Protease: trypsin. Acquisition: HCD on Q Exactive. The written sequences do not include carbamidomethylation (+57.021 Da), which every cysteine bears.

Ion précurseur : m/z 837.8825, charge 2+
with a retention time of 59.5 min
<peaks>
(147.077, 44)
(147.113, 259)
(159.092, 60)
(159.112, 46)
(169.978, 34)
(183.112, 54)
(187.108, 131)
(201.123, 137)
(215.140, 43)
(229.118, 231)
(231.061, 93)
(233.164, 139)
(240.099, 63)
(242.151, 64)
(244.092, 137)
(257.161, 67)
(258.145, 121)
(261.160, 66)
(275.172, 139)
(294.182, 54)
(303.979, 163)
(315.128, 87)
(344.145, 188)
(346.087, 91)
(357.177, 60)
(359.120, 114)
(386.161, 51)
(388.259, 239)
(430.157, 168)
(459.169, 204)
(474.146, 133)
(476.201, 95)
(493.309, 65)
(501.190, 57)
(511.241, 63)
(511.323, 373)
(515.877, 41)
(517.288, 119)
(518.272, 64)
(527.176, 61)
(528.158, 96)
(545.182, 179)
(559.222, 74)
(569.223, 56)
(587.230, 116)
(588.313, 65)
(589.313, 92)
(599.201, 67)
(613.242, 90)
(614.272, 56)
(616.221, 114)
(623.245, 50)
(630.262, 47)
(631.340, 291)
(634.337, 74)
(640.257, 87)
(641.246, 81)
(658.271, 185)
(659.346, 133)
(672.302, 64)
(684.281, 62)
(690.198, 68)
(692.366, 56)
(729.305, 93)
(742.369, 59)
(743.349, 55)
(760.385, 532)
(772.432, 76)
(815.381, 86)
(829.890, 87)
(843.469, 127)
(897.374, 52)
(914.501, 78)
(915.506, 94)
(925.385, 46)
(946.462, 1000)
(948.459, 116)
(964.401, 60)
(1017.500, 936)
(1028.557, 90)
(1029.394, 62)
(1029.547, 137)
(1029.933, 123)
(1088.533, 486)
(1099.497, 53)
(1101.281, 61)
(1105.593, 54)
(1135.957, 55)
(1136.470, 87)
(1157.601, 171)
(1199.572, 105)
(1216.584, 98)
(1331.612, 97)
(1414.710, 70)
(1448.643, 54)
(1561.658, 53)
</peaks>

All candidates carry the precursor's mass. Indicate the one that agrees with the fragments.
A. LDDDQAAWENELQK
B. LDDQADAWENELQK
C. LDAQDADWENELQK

It is A, LDDDQAAWENELQK. b and y ions matched in the spectrum: 18 for A, 14 for B and 11 for C.

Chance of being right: 0.99
Peaks accounted for:
  147.113 y1
  159.092 W immonium
  201.123 a2
  229.118 b2
  231.061 int(DD)
  242.151 int(LQ)
  244.092 int(DQ)
  257.161 y2-H2O
  258.145 y2-NH3
  275.172 y2
  315.128 int(DQA)
  344.145 b3
  346.087 int(DDD)
  357.177 int(NEL)
  359.120 int(DDQ)
  388.259 y3
  430.157 int(DDQA)
  459.169 b4
  474.146 int(DDDQ)
  517.288 y4
  569.223 b5-H2O
  587.230 b5
  631.340 y5
  640.257 b6-H2O
  641.246 b6-NH3
  658.271 b6
  729.305 b7
  742.369 y6-H2O
  743.349 y6-NH3
  760.385 y6
  897.374 b8-H2O
  946.462 y7
  1017.500 y8
  1088.533 y9
  1199.572 y10-NH3
  1216.584 y10
  1331.612 y11
  1561.658 y13
Another precursor seems to contribute: FLEQQNAALAAEVNR/2 at m/z 837.43, with b2 261.160, y5 588.313, y6 659.346, y7 772.432, y8 843.469, y9 914.501, b11 1157.601